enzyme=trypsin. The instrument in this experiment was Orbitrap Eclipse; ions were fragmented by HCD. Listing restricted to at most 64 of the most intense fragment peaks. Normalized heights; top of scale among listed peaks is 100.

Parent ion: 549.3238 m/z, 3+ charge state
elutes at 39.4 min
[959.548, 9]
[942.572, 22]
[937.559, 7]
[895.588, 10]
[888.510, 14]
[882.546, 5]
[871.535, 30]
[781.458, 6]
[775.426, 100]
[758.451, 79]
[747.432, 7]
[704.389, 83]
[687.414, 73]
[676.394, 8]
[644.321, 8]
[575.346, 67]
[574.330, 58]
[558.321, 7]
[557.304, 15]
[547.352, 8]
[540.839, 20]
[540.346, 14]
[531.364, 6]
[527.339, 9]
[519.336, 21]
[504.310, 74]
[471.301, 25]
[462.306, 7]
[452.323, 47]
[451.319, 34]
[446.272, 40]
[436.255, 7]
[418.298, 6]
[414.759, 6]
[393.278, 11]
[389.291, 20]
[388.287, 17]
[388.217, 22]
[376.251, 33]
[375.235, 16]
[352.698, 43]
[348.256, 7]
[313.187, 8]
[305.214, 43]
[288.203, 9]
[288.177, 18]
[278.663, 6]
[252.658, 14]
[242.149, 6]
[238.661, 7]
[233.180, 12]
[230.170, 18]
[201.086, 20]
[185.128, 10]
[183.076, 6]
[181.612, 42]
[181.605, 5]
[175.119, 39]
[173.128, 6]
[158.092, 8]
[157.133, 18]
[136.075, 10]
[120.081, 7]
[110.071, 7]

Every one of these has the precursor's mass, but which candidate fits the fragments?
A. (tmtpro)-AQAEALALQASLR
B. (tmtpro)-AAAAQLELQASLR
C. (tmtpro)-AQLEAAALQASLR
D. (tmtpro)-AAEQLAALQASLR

A

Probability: 0.99
Interpreted peaks: 157.133 int. AL-CO, 158.092 y1-NH3, 175.119 y1, 183.076 int. AE-H2O, 185.128 int. AL, 201.086 int. AE, 242.149 int. LQ, 278.663 y5-H2O^2, 288.203 y2, 305.214 cleaved tag, 313.187 int. ALQ, 348.256 a1, 375.235 y3, 376.251 b1, 446.272 y4, 504.310 b2, 547.352 a3, 557.304 y5-NH3, 558.321 b3-NH3, 574.330 y5, 575.346 b3, 676.394 a4, 687.414 y6, 704.389 b4, 747.432 a5, 758.451 y7, 775.426 b5, 871.535 y8, 888.510 b6, 942.572 y9, 959.548 b7